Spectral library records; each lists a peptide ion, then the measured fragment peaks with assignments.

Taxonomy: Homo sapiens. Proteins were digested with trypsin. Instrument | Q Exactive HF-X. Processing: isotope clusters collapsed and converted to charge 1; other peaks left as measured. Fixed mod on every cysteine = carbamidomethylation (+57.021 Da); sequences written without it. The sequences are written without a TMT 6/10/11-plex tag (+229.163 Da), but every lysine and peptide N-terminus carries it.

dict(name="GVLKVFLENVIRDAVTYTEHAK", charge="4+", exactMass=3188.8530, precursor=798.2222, MZ=[110.072, 133.086, 136.076, 230.171, 287.193, 376.277, 386.261, 447.314, 499.345, 584.374, 695.406, 713.416, 814.464, 856.604, 927.679, 955.673, 977.531, 1074.746, 1078.576, 1102.742, 1215.827, 1248.683, 1344.870, 1458.912, 1557.981, 1671.062, 1827.166, 1845.177, 1846.012, 1870.208, 1925.168, 1942.194, 2013.237, 2088.132, 2112.299, 2169.329, 2195.336, 2213.350, 2235.203, 2348.420, 2376.412, 2433.431, 2449.468, 2459.450, 2477.462, 2578.508, 2588.469, 2588.494, 2606.503, 2715.566, 2743.564, 2804.619, 2814.597, 2832.609, 2875.618, 2880.635, 2960.707, 2990.725, 3015.728, 3033.747, 3128.829, 3145.844, 3172.855, 3189.871], abundance=[116, 14, 29, 114, 13, 99, 24, 176, 13, 208, 23, 36, 46, 49, 19, 44, 16, 16, 25, 48, 33, 13, 39, 59, 51, 18, 19, 17, 23, 17, 37, 75, 41, 19, 50, 25, 25, 67, 25, 12, 45, 31, 13, 49, 68, 54, 13, 36, 157, 21, 43, 17, 20, 15, 36, 38, 31, 15, 71, 522, 15, 48, 144, 999], ann=["immonium H", "", "immonium Y", "tag ion", "b1", "y1", "b2", "y2", "b3", "y3", "y4-H2O", "y4", "y5", "b4", "a5", "b5", "y6", "a6", "y7", "b6", "b7", "y9", "b8", "b9", "b10", "b11", "b12", "", "y14", "", "b13-NH3", "b13", "b14", "y16", "b15", "", "b16-H2O", "b16", "y17", "a17", "b17", "", "a18", "b18-H2O", "b18", "a19", "", "b19-H2O", "b19", "a20", "b20", "y20", "b21", "", "", "", "", "", "", "", "", "", "", "prec"])
Estimated confidence: 0.99